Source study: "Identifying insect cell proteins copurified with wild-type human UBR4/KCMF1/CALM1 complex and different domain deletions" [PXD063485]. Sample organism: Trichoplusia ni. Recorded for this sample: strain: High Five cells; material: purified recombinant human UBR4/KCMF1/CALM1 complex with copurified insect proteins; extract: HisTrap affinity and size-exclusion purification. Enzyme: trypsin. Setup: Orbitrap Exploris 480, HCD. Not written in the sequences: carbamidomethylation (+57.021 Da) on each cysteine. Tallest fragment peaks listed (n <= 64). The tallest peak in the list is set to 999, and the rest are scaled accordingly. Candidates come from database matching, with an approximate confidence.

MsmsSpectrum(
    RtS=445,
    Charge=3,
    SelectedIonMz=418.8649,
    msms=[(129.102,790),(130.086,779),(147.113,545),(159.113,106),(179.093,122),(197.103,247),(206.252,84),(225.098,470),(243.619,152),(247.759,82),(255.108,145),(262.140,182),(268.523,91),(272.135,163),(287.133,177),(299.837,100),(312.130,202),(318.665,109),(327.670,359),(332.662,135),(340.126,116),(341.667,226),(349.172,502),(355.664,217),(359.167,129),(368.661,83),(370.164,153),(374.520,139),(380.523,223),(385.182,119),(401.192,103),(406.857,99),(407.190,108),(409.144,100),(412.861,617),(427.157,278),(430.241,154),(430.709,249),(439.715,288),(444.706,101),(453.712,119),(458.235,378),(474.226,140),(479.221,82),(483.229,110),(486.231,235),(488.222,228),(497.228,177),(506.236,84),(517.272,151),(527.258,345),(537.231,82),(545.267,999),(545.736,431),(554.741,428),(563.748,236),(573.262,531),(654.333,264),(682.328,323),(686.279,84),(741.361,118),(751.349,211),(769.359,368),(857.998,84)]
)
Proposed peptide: DRSVSHSHSDK
Probability correct: 99%
Formula: C49H79N19O20
Precursor mass error: -1.6 ppm
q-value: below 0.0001
Observed mass: 1253.573 Da
Order taken from the database: none
Fragment annotation:
- 147.113: y1
- 262.140: y2
- 349.172: y3
- 486.231: y4
- 243.619: y4 2+
- 573.262: y5
- 287.133: y5 2+
- 355.664: y6 2+
- 380.523: y10 3+
- 272.135: b2
- 359.167: b3
- 458.235: b4
- 545.267: b5
- 682.328: b6
- 341.667: b6 2+
- 769.359: b7
- 385.182: b7 2+
- 453.712: b8 2+
- 497.228: b9 2+
- 554.741: b10 2+
- 129.102: y1-H2O
- 130.086: y1-NH3
- 483.229: y9-H2O 2+
- 255.108: b2-NH3
- 527.258: b5-H2O
- 332.662: b6-H2O 2+
- 751.349: b7-H2O
- 444.706: b8-H2O 2+
- 488.222: b9-H2O 2+
- 545.736: b10-H2O 2+
- 430.241: a4
- 517.272: a5
- 654.333: a6
- 741.361: a7
- 412.861: precursor-H2O 3+
- 197.103: int SH-CO
- 225.098: int SH
- 312.130: int SHS
- 340.126: int HSD
- 427.157: int SHSD